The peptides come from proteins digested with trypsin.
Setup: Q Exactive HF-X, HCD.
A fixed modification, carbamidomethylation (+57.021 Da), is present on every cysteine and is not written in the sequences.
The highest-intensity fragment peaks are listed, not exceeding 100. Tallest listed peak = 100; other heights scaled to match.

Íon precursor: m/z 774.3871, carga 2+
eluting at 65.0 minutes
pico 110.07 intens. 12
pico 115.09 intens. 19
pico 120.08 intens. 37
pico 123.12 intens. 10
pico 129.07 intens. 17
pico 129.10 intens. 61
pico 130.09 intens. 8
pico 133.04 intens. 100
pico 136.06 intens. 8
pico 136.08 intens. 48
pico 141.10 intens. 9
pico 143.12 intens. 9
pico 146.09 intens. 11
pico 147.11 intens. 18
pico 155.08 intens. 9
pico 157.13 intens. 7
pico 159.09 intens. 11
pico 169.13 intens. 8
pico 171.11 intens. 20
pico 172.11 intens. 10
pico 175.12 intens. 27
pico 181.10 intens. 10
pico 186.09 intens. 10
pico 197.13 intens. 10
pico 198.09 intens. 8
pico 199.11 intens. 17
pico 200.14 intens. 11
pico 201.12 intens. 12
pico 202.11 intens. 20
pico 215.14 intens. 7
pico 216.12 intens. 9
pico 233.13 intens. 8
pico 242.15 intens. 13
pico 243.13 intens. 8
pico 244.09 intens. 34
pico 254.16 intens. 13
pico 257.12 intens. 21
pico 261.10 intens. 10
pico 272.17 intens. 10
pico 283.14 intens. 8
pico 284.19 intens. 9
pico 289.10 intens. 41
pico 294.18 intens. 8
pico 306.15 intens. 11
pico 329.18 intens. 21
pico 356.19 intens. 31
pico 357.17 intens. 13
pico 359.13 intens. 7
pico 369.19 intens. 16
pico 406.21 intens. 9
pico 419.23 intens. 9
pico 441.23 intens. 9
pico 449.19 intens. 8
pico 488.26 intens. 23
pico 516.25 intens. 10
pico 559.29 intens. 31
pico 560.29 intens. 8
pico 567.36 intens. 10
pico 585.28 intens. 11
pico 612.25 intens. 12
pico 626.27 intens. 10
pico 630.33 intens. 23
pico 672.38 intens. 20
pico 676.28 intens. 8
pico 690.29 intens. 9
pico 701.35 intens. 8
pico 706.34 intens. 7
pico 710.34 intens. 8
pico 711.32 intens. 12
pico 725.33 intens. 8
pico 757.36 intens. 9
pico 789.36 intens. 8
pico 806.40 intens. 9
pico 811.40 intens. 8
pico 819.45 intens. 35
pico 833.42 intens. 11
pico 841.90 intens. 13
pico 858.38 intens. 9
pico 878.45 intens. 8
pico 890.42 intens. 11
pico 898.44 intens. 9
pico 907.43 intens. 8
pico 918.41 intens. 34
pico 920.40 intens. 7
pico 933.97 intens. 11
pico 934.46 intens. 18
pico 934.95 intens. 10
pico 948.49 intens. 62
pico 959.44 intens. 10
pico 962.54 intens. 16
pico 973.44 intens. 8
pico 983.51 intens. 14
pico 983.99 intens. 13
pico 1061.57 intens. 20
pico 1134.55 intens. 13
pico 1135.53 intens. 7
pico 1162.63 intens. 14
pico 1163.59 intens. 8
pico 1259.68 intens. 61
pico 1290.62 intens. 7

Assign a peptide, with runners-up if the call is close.
* GACPTIEFLAGQGAR (99%)

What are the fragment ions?
133.04 → Imm-C(cam)
948.49 → y9
1259.68 → y12
289.10 → b3
120.08 → Imm-F
819.45 → y8
559.29 → y6
175.12 → y1
488.26 → y5
257.12 → int. AGQ
1061.57 → y10
672.38 → y7
129.07 → b2
1162.63 → y11
242.15 → int. LAG
261.10 → a3
858.38 → b8-H2O
701.35 → y13-H2O^2

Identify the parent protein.
Phosphoglycerate kinase (Esi_0070_0078, D8LS78), residues 51 to 65.